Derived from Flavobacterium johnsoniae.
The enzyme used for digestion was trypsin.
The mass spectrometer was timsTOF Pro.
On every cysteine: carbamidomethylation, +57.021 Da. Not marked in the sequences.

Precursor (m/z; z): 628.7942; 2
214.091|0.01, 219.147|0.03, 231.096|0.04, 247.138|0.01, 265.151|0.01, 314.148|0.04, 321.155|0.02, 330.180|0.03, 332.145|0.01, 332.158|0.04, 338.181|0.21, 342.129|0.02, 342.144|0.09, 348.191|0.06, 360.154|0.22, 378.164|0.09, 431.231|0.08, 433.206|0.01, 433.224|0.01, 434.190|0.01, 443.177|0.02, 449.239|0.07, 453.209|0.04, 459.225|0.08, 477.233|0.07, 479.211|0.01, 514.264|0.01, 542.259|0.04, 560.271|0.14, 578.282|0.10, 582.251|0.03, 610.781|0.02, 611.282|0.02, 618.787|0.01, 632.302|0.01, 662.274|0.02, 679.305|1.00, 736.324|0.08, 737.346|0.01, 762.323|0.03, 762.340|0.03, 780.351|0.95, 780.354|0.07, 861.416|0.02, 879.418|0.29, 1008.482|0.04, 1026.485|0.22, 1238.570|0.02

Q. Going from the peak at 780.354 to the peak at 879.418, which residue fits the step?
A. The residue matching the gap of 99.064 is valine (V), residue mass 99.068.

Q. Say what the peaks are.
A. 231.096 b2, 321.155 y2-17, 330.180 internal-TFV-18, 338.181 y2, 342.129 internal-PED, 348.191 internal-TFV, 360.154 b3-18, 378.164 b3, 443.177 internal-TPED, 449.239 a4, 453.209 y3, 459.225 b4-18, 477.233 b4, 560.271 b5-18, 578.282 b5, 582.251 y4, 662.274 y5-17, 679.305 y5, 762.340 y6-18, 780.354 y6, 861.416 y7-18, 879.418 y7, 1008.482 y8-18, 1026.485 y8

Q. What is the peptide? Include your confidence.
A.
- ETFVTPEDYR: 99%

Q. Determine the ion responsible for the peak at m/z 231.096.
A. m/z 231.096 = b2; the first 2 residues (ET), charge 1+.

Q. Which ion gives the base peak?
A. The ion at m/z 679.305 is y5, corresponding to the last 5 residues (PEDYR), charge 1+.